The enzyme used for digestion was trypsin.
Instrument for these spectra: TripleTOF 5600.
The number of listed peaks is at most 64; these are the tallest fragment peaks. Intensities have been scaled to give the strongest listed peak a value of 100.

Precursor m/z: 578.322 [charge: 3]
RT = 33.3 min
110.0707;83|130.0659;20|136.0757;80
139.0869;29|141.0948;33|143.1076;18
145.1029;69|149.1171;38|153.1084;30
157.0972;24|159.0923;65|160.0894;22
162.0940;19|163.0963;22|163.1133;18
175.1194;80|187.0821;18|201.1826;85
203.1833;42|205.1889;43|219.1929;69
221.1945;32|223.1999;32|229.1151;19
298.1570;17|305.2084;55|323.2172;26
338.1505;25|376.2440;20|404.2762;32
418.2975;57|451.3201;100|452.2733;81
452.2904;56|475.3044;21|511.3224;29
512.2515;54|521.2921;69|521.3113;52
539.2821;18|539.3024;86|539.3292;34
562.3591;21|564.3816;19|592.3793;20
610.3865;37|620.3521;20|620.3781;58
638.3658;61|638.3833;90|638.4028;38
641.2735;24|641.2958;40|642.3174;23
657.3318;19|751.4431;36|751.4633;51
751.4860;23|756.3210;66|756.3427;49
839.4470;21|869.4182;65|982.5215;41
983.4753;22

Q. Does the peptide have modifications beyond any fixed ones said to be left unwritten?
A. Yes, it has an iTRAQ 8-plex tag on the N-terminus.

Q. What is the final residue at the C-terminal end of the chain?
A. Arginine (R).

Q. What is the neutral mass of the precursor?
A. 1731.944 Da, from (m/z − 1.00728) × 3.

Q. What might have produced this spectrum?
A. (itraq8)-FSVIILDEAHER
Conf.: confident
Alternative assignments: n/a

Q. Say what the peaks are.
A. 110.07: imm H; 175.12: y_1; 305.21: intact tag; 452.27: b_1; 511.32: a_2; 512.25: y_4; 521.31: b_2-H2O; 539.28: y_9-H2O++; 539.30: b_2; 610.39: a_3; 620.38: b_3-H2O; 638.38: b_3; 641.30: y_5; 751.46: b_4; 756.32: y_6; 869.42: y_7

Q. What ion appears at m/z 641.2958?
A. The ion observed at m/z 641.2958 is y_5. It represents the last 5 residues (EAHER), charge 1+.